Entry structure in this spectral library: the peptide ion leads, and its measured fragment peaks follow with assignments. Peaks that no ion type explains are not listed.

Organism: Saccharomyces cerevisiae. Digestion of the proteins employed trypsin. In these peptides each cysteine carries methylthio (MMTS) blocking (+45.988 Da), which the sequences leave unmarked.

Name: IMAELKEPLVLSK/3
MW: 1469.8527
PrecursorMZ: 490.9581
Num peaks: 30
102.055 135 imm. E
104.053 180 imm. M
129.103 999 y1-H2O
130.087 187 y1-NH3
147.113 390 y1
173.092 106 AE-CO internal
175.090 111 MA-CO internal
183.150 78 PL-CO internal
201.088 197 AE internal
201.125 96 LS internal
203.085 145 MA internal
211.146 89 PL internal
216.136 119 y2-H2O
217.138 899 a2
234.146 471 y2
242.188 118 LK internal
245.132 226 b2
310.214 94 PLV internal
332.129 227 MAE internal
347.231 264 y3
445.210 107 b4
446.300 98 y4
457.291 95 y8^2+
569.355 111 y10-H2O^2+
613.875 415 y11^2+
656.436 534 y6
679.396 349 y12^2+
785.482 326 y7
913.578 296 y8
1026.660 122 y9
Estimated probability: 99%

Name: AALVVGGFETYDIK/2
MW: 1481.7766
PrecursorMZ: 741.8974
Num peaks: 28
102.055 83 imm. E
115.087 66 a2
120.081 254 imm. F
129.103 56 y1-H2O
136.076 130 imm. Y
143.082 156 b2
147.113 95 y1
171.150 93 VV-CO internal
185.131 35 AL internal
185.165 156 LV-CO internal
199.145 43 VV internal
213.161 100 LV internal
256.167 999 b3
260.198 108 y2
284.198 62 ALV internal
327.241 230 a4
355.235 400 b4
375.226 103 y3
380.147 46 TYD internal
391.162 49 GGFE internal
538.290 99 y4
639.338 154 y5
768.379 79 y6
915.450 60 y7
972.471 174 y8
1029.493 850 y9
1128.561 694 y10
1227.630 144 y11
Estimated probability: 99%

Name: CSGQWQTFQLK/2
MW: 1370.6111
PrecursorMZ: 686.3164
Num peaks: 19
101.071 513 imm. Q
120.081 540 imm. F
122.010 252 a1
129.103 955 y1-H2O
130.087 383 y1-NH3
147.113 690 y1
159.093 355 imm. W
209.042 454 a2
237.037 545 b2
260.198 479 y2
388.258 221 y3
422.121 211 b4
535.326 340 y4
636.375 717 y5
677.315 217 precursor-H2O^2+
677.820 221 precursor-H2O^2+ isotope
764.435 637 y6
950.515 999 y7
1135.599 208 y9
Estimated probability: 99%